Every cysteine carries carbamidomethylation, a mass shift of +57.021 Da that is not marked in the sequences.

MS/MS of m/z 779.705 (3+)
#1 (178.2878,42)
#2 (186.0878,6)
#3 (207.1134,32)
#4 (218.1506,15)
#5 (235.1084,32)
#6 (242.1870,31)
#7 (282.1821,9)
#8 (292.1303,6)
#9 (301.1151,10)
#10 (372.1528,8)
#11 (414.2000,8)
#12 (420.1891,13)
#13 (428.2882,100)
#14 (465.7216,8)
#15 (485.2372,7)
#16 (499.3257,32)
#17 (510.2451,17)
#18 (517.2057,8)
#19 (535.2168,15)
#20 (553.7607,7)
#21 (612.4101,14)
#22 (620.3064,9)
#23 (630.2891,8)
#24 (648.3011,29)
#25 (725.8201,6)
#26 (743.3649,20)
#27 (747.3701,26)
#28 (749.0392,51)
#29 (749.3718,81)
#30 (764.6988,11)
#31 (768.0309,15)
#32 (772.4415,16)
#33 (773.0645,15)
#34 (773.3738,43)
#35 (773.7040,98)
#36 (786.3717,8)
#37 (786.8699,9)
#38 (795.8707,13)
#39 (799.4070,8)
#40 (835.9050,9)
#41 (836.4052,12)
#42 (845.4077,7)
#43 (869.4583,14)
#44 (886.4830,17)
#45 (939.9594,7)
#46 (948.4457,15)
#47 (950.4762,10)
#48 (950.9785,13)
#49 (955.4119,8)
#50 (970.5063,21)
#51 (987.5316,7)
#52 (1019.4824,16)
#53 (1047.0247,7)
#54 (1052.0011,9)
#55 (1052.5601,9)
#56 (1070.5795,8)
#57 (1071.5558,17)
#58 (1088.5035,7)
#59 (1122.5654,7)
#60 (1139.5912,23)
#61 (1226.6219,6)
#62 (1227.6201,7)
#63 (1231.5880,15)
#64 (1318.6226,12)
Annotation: -
Proposed sequence: no reliable match
Neutral mass: 2336.093 Da

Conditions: The sample is from Escherichia coli. Conditions of this sample: fraction: peptide SEC fraction 8. Digestion enzyme: trypsin. The measurements used Orbitrap Fusion Lumos as the mass spectrometer and HCD for fragmentation.